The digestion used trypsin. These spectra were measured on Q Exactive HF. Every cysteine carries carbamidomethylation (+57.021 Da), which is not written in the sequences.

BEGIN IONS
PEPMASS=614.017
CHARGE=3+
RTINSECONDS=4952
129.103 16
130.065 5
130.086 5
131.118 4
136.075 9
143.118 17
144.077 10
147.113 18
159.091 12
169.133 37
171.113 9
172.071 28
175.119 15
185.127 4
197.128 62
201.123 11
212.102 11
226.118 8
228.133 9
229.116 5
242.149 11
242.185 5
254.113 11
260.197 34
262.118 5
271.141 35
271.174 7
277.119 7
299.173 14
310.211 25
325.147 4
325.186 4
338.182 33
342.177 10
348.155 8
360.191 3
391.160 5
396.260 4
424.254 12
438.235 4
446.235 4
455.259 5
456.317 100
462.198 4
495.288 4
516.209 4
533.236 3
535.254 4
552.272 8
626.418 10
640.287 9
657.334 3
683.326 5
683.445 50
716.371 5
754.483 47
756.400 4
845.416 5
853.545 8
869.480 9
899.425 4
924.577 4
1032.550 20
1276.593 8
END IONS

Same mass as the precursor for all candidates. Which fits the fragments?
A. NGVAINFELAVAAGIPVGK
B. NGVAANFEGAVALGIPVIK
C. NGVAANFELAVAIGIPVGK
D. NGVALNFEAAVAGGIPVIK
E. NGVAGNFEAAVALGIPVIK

Select D (NGVALNFEAAVAGGIPVIK). In terms of matched b and y ions, the counts are 7 for A, 7 for B, 8 for C, 14 for D and 7 for E.

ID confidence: 99%
Fragment ions:
mz,ion
129.103,y1-H2O
130.086,y1-NH3
143.118,internal VA-CO
144.077,a2
147.113,y1
169.133,internal PV-CO
171.113,internal VA
172.071,b2
185.127,internal AL
197.128,internal PV
228.133,internal LN
242.149,internal AAV
242.185,y2-H2O
254.113,b3-NH3
260.197,y2
262.118,internal NF
271.141,b3
277.119,internal FE
299.173,internal ALN
310.211,internal IPV
325.147,b4-NH3
325.186,internal GGIP
342.177,b4
348.155,internal FEA
391.160,internal NFE
438.235,b5-NH3
455.259,b5
456.317,y4
462.198,internal NFEA
552.272,b6-NH3
626.418,y6
683.445,y7
716.371,b7
754.483,y8
845.416,b8
853.545,y9
899.425,b9-NH3
924.577,y10